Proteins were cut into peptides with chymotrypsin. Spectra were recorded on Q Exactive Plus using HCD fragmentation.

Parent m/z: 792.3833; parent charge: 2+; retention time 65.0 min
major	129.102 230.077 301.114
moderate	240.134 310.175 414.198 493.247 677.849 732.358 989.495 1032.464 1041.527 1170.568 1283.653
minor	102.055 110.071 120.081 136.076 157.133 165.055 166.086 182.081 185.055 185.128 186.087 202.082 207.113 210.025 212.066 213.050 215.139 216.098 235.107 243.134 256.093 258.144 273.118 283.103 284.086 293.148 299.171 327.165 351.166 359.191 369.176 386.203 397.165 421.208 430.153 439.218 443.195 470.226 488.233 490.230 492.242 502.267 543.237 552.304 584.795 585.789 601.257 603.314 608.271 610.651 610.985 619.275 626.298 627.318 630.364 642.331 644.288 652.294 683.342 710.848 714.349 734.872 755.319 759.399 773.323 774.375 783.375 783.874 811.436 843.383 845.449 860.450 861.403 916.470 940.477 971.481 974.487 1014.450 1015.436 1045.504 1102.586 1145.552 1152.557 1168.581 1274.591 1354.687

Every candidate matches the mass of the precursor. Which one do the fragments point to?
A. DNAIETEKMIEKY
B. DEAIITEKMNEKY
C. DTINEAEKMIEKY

Option A, DNAIETEKMIEKY. Totals of matched b and y ions: 24 for A, 6 for B and 13 for C.

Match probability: 0.99
Peak annotations: 182.08 (y1), 310.18 (y2), 439.22 (y3), 552.30 (y4), 683.34 (y5), 811.44 (y6), 940.48 (y7), 1041.53 (y8), 1170.57 (y9), 585.79 (y9^2), 1283.65 (y10), 642.33 (y10^2), 1354.69 (y11), 677.85 (y11^2), 734.87 (y12^2), 230.08 (b2), 301.11 (b3), 414.20 (b4), 543.24 (b5), 644.29 (b6), 773.32 (b7), 1032.46 (b9), 1145.55 (b10), 1274.59 (b11), 293.15 (y2-NH3), 421.21 (y3-H2O), 1152.56 (y9-H2O), 212.07 (b2-H2O), 213.05 (b2-NH3), 283.10 (b3-H2O), 284.09 (b3-NH3), 755.32 (b7-H2O), 1014.45 (b9-H2O), 1015.44 (b9-NH3), 202.08 (a2), 273.12 (a3), 386.20 (a4), 783.38 (precursor-H2O^2), 783.87 (precursor-NH3^2), 157.13 (internal AI-CO), 185.13 (internal AI), 186.09 (internal NA), 215.14 (internal IE-CO), 240.13 (internal EK-H2O), 243.13 (internal IE), 258.14 (internal EK), 299.17 (internal NAI), 359.19 (internal TEK), 488.23 (internal ETEK), 490.23 (internal TEKM), 502.27 (internal EKMI), 102.06 (imm(E)), 136.08 (imm(Y))